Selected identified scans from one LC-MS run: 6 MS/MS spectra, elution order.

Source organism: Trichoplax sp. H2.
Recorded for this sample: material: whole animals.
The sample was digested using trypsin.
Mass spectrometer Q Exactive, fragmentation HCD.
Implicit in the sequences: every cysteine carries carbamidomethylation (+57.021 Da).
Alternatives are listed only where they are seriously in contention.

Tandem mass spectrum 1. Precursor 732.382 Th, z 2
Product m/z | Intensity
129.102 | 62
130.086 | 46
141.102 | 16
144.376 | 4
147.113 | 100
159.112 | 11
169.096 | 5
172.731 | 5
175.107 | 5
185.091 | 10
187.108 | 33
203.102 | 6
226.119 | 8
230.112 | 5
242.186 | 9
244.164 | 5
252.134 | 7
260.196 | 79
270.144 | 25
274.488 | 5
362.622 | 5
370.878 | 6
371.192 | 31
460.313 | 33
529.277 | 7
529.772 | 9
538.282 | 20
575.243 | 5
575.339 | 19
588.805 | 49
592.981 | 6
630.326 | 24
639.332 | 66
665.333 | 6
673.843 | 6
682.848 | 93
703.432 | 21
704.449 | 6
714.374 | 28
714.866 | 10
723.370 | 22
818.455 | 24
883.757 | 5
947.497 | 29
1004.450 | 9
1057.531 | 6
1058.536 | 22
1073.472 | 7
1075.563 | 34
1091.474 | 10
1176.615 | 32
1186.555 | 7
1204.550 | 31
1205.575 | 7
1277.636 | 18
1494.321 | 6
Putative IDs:
1) VSTTQEDKDSILK | almost certain
Formula: C61H106N16O25
Interpreted peaks: 129.102: y1-H2O+, 130.086: y1-NH3+, 147.113: y1+, 159.112: a2+, 169.096: b2-H2O+, 175.107: internal-TT-CO, 185.091: internal-TT-H2O, 187.108: b2+, 203.102: internal-TT, 230.112: internal-TQ, 242.186: y2-H2O+, 260.196: y2+, 270.144: b3-H2O+, 371.192: b4-H2O+, 460.313: y4+, 529.277: y9-H2O++, 529.772: y9-NH3++, 538.282: y9++, 575.339: y5+, 588.805: y10++, 630.326: y11-H2O++, 639.332: y11++, 673.843: y12-H2O++, 682.848: y12++, 703.432: y6+, 723.370: parent-H2O++, 818.455: y7+, 947.497: y8+, 1004.450: b9+, 1058.536: y9-NH3+, 1073.472: b10-H2O+, 1075.563: y9+, 1091.474: b10+, 1176.615: y10+, 1186.555: b11-H2O+, 1204.550: b11+, 1277.636: y11+

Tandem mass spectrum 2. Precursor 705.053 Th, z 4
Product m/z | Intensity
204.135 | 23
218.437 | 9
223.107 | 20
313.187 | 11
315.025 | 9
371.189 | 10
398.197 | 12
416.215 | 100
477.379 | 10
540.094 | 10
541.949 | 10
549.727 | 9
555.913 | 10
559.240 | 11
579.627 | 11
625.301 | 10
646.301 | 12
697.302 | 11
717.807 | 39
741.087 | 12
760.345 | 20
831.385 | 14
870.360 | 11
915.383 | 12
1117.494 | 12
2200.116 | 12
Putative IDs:
1) TKHECLSCTPGYYCAGTANTEPDGK | highly likely
Formula: C116H177N33O43S3
Interpreted peaks: 204.135: y2+, 398.197: y4-H2O+, 416.215: y4+, 559.240: b9++, 646.301: y6+, 717.807: b12++, 760.345: y7+, 831.385: y8+, 870.360: b14-H2O++, 1117.494: b9+

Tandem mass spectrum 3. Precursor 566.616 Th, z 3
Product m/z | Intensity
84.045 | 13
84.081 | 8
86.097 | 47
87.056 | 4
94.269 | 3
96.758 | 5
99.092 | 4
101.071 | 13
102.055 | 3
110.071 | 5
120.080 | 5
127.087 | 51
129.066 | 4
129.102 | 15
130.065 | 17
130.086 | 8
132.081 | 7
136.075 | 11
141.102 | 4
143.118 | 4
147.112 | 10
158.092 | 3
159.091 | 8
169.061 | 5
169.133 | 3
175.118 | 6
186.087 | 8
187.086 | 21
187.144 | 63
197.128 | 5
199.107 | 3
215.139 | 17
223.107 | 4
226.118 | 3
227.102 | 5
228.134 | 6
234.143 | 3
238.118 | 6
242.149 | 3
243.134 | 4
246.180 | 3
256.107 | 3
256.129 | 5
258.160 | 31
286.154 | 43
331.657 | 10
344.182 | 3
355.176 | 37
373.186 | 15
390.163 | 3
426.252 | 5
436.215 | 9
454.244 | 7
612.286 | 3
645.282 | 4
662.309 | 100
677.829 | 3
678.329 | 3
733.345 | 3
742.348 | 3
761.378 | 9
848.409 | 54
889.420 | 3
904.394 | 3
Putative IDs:
1) TLEIQSHEDDVNAVK | highly likely
Formula: C71H116N20O28
Interpreted peaks: 84.045: imm E-H2O, 84.081: imm K-NH3, 86.097: imm L/I, 87.056: imm N, 101.071: imm Q, 102.055: imm E, 110.071: imm H, 129.102: y1-H2O+, 130.086: y1-NH3+, 147.112: y1+, 187.144: a2+, 197.128: b2-H2O+, 215.139: b2+, 246.180: y2+, 344.182: b3+, 436.215: y8-H2O++, 612.286: y11-H2O++, 677.829: y12++, 678.329: y12++ 13C, 733.345: y13-H2O++, 742.348: y13++, 889.420: y8+
Likely co-fragmented peptide: VWSVPESSSR (2+), giving 175.118: y1+, 286.154: b2+, 373.186: b3+, 662.309: y6+, 761.378: y7+, 848.409: y8+

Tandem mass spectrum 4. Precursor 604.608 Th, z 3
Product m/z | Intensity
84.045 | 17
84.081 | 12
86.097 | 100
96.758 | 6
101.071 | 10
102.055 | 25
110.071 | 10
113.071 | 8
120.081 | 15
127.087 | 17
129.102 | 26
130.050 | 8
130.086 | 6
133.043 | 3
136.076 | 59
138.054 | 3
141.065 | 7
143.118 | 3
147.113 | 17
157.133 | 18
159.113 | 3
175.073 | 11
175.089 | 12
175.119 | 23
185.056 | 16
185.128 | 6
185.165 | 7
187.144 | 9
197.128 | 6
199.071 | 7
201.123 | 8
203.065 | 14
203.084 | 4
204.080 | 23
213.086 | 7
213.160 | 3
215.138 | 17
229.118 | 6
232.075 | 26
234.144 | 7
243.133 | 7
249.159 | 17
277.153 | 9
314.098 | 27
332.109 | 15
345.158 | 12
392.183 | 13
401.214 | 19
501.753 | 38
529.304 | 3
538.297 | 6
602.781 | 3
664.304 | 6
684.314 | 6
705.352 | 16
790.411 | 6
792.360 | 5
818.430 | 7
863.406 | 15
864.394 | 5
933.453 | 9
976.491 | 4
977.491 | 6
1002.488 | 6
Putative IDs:
1) DSELYSDPDNFKPER | almost certain
Formula: C78H114N20O30
Interpreted peaks: 84.045: imm E-H2O, 84.081: imm K-NH3, 86.097: imm L/I, 102.055: imm E, 120.081: imm F, 136.076: imm Y, 175.073: a2+, 175.119: y1+, 185.056: b2-H2O+, 203.065: b2+, 213.086: internal-DP, 215.138: internal-EL-CO, 243.133: internal-EL, 249.159: internal-LY-CO, 277.153: internal-LY, 314.098: b3-H2O+, 332.109: b3+, 401.214: y3+, 501.753: y8++, 529.304: y4+, 602.781: y10++, 684.314: y11++, 790.411: y6+, 1002.488: y8+

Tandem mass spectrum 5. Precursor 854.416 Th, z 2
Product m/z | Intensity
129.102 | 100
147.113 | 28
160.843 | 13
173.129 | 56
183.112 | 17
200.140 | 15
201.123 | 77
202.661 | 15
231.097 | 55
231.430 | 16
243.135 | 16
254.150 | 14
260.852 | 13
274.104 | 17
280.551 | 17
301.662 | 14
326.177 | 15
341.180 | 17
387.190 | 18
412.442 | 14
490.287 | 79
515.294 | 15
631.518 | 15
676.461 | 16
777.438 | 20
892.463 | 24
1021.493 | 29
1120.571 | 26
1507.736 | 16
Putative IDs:
1) ISADNSVEDSSIKTEL | highly likely
Formula: C70H118N18O31
Interpreted peaks: 173.129: a2+, 183.112: b2-H2O+, 201.123: b2+, 231.097: internal-TE, 243.135: y2-H2O+, 254.150: b3-H2O+, 274.104: internal-SAD, 387.190: b4+, 490.287: y4+, 777.438: y7+, 892.463: y8+, 1021.493: y9+, 1120.571: y10+, 1507.736: y14+

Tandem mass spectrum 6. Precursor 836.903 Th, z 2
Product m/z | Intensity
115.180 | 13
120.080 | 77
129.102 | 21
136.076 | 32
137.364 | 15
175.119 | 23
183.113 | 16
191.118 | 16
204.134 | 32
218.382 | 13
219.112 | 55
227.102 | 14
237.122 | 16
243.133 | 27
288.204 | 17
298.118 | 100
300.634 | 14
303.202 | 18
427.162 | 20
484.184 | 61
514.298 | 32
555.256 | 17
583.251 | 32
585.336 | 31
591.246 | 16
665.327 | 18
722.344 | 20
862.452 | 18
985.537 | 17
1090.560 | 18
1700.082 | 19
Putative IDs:
1) (pyro)-QWEGVVEAAGM(ox)NVVGK | highly likely
Formula: C73H113N19O24S
Interpreted peaks: 129.102: y1-H2O+, 204.134: y2+, 298.118: b2+, 303.202: y3+, 427.162: b3+, 484.184: b4+, 555.256: a5+, 583.251: b5+, 862.452: y9+, 1090.560: y11+